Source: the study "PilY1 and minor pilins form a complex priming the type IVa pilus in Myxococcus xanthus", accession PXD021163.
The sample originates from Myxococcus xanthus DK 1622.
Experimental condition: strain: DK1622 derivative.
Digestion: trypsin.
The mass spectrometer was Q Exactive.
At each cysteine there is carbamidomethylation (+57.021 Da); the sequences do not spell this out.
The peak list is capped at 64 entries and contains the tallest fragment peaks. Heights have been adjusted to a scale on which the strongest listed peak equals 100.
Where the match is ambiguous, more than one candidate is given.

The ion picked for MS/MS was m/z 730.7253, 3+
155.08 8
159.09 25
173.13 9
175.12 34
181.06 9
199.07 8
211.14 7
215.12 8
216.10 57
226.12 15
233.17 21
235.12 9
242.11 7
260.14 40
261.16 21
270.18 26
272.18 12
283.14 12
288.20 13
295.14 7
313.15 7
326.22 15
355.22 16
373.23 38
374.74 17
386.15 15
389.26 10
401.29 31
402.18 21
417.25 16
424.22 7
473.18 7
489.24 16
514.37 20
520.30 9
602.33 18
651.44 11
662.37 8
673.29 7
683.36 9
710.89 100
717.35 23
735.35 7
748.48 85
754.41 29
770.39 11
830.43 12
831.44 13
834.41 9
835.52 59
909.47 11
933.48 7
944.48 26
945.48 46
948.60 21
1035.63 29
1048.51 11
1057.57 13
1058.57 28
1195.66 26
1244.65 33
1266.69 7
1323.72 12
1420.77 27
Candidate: MKLFYSPGACSLSPHIILR
Reliability: 99%
Molecular formula: C100H160N26O25S2; Mass error: +2.3 ppm; Share of listed intensity explained: 62%; Neutral mass: 2189.154 Da
Explained peaks: internal PG 155.08 | y1 175.12 | internal PGA 226.12 | internal LF-CO 233.17 | internal PH 235.12 | internal SPG 242.11 | b2 260.14 | internal LF 261.16 | y2 288.20 | internal SPGA 313.15 | y5++ 326.22 | b3-H2O 355.22 | b3 373.23 | y6++ 374.74 | internal PGAC 386.15 | internal KLF 389.26 | y3 401.29 | internal LFY 424.22 | internal PGACS 473.18 | y4 514.37 | b4 520.30 | y5 651.44 | y12++ 662.37 | b5 683.36 | y13++ 710.89 | y6 748.48 | y14++ 754.41 | b6 770.39 | y7 835.52 | y16++ 909.47 | y8 948.60 | y9 1035.63 | y10 1195.66 | y11 1266.69 | y12 1323.72 | y13 1420.77